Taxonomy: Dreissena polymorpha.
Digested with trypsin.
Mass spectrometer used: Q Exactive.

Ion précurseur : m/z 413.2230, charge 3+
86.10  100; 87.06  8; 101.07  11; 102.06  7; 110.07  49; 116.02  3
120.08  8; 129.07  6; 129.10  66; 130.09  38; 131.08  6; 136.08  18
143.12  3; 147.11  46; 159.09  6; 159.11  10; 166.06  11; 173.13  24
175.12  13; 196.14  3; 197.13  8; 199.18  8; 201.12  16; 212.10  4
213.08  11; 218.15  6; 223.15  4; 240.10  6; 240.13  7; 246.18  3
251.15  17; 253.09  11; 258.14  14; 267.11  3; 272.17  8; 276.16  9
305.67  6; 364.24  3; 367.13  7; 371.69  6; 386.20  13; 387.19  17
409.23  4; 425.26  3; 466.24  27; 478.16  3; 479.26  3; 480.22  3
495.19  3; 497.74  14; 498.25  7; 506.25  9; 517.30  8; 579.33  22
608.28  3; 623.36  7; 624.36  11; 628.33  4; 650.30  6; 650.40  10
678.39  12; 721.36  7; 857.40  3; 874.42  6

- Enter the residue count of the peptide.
  10 residues.

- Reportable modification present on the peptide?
  No modification to report.

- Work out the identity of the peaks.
  y1 147.11 | y2 276.16 | y4 517.30 | y7 874.42 | y8^2 506.25 | b3 364.24 | b4 479.26 | b4^2 240.13 | b6 721.36 | y1-H2O 129.10 | y1-NH3 130.09 | y2-H2O 258.14 | y3-H2O 386.20 | y3-NH3 387.19 | y5-NH3 628.33 | y6-NH3^2 371.69 | y7-NH3 857.40 | y8-NH3^2 497.74 | a2 199.18 | internal-IH-CO 223.15 | internal-IH 251.15 | internal-HD 253.09 | internal-HDN 367.13 | internal-IHDN 480.22 | internal-HDNQ 495.19 | imm(L/I) 86.10 | imm(N) 87.06 | imm(Q) 101.07 | imm(E) 102.06 | imm(H) 110.07

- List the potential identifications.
  IIHDNQLQEK, probability 0.99